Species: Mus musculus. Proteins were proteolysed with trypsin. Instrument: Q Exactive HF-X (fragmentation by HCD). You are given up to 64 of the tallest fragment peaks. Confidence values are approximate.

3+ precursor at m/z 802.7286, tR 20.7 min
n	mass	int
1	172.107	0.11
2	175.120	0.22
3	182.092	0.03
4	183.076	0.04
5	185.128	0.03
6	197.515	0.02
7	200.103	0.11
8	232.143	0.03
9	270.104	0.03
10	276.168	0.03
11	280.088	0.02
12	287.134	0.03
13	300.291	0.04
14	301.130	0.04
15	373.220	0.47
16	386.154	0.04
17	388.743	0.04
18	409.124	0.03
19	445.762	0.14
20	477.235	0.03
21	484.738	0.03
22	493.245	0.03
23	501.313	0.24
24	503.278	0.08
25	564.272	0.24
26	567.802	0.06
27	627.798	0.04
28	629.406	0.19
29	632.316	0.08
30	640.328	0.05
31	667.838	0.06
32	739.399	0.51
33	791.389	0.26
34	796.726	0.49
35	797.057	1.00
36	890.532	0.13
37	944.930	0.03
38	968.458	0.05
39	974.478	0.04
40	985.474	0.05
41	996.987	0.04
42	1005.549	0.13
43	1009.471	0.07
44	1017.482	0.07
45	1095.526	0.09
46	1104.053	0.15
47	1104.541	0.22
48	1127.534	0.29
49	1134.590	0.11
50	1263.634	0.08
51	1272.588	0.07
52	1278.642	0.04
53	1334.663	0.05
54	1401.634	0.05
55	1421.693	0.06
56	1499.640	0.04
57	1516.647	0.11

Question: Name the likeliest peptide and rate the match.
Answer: QASQTRGQQSAEEDNFKKPTR
Estimated probability: 99%

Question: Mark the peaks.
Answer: 172.107 (a2); 175.120 (y1); 182.092 (b2-H2O); 183.076 (b2-NH3); 200.103 (b2); 270.104 (b3-NH3); 276.168 (y2); 287.134 (b3); 373.220 (y3); 388.743 (y6++); 445.762 (y7++); 484.738 (b9-NH3++); 493.245 (b9++); 501.313 (y4); 503.278 (y8++); 567.802 (y9++); 627.798 (b12-H2O++); 629.406 (y5); 632.316 (y10++); 667.838 (y11++); 796.726 (precursor-H2O+++); 797.057 (precursor-NH3+++); 890.532 (y7); 944.930 (b17-NH3++); 968.458 (b9-NH3); 985.474 (b9); 1005.549 (y8); 1017.482 (b18++); 1095.526 (y19-NH3++); 1104.053 (y19++); 1134.590 (y9); 1263.634 (y10); 1272.588 (b12); 1334.663 (y11); 1401.634 (b13); 1421.693 (y12); 1499.640 (b14-NH3); 1516.647 (b14)

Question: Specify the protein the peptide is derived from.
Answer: Mortality factor 4-like protein 2 (Morf4l2, Q9R0Q4), residues 6 to 26.

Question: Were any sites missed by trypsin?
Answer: The missed-cleavage count is 2, with no cut after R6 and K17.

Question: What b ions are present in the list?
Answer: b2, b3, b9, b12, b13, b14 and b18.

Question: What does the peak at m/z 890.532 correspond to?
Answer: The peak at m/z 890.532 is y7: the last 7 residues (NFKKPTR), charge 1+.